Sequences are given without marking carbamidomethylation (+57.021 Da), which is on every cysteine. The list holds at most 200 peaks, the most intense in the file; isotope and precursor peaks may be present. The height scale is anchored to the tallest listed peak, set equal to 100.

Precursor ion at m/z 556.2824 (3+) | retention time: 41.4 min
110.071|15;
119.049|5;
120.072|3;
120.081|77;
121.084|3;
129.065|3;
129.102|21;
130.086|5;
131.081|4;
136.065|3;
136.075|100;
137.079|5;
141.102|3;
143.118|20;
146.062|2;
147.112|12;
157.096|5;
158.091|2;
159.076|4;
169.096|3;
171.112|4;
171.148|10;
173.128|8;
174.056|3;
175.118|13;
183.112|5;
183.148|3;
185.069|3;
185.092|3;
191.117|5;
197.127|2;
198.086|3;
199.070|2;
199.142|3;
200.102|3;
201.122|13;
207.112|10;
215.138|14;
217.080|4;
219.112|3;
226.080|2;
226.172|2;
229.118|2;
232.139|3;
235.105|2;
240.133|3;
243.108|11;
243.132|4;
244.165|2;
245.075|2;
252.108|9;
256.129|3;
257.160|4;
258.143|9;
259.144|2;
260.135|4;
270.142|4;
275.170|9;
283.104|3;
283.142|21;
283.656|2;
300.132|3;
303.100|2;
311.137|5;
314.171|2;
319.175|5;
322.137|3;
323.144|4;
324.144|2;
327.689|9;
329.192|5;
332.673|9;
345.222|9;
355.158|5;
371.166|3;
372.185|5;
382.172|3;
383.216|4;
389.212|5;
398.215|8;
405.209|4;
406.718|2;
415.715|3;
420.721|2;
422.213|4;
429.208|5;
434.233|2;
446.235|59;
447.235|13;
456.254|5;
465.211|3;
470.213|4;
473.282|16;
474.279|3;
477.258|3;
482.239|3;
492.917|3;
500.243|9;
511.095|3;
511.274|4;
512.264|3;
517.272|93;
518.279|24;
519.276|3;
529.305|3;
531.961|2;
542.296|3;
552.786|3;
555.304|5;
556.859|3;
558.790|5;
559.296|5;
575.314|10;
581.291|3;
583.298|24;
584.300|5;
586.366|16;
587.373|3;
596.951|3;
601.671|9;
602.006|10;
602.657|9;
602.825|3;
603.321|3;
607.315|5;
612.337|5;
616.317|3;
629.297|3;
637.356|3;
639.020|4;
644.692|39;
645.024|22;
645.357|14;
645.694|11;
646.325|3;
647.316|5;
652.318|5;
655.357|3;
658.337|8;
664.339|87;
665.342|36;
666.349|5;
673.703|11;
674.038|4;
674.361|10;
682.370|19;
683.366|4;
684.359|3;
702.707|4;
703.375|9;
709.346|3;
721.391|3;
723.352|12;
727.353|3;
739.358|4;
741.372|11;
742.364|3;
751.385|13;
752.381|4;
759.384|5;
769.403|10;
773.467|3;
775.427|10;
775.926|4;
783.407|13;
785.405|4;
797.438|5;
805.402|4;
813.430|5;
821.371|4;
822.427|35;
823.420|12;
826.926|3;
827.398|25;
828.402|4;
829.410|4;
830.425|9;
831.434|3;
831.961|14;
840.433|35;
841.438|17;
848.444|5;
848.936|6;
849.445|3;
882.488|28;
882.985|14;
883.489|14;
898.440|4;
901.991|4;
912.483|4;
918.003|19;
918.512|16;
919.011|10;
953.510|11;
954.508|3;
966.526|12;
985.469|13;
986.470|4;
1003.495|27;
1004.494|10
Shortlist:
#1 LFHNAVSAYFAGNQK, confident
Molecular formula: C77H111N21O21; Calculated mass: 1665.8263 Da; Mass error: -0.6 ppm; Backbone bonds with an ion: 12 of 14; Protein: Arfaptin-2 (ARFIP2, P53365); Residues: 300-314; Organism: Homo sapiens; Observed mass: 1665.825 Da; Residues whose order the peaks leave open: L1-H3
Peak assignments: 110.071: imm(H), 120.081: imm(F), 121.084: imm(F) 13C, 129.065: internal AG, 129.102: y1-18, 130.086: y1-17, 131.081: internal SA-28, 136.075: imm(Y), 137.079: imm(Y) 13C, 143.118: internal AV-28, 147.112: y1, 159.076: internal SA, 171.112: internal AV, 191.117: internal FA-28, 207.112: internal AY-28, 219.112: internal FA, 235.105: internal AY, 243.108: internal NQ, 252.108: internal HN, 257.160: y2-18, 258.143: y2-17, 259.144: y2-17 13C, 275.170: y2, 283.142: internal YF-28, 300.132: internal GNQ, 311.137: internal YF, 322.137: internal SAY, 323.144: internal HNA, 332.673: y6^2, 371.166: internal AGNQ, 372.185: y3-17, 382.172: internal AYF, 389.212: y3, 398.215: b3, 420.721: b8^2, 422.213: internal HNAV, 429.208: y4-17, 446.235: y4, 447.235: y4 13C, 470.213: internal FHNA, 500.243: y5-17, 512.264: b4, 517.272: y5, 518.279: y5 13C, 555.304: a5, 583.298: b5, 584.300: b5 13C, 647.316: y6-17, 664.339: y6, 665.342: y6 13C, 666.349: y6 13C2, 682.370: b6, 751.385: b7-18, 752.381: b7-18 13C, 769.403: b7, 822.427: b8-18, 827.398: y7, 828.402: y7 13C, 829.410: y7 13C2, 840.433: b8, 841.438: b8 13C, 898.440: y8, 985.469: y9, 986.470: y9 13C, 1003.495: b9, 1004.494: b9 13C

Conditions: Sampled organism(s): Homo sapiens. How were the ions fragmented? By HCD.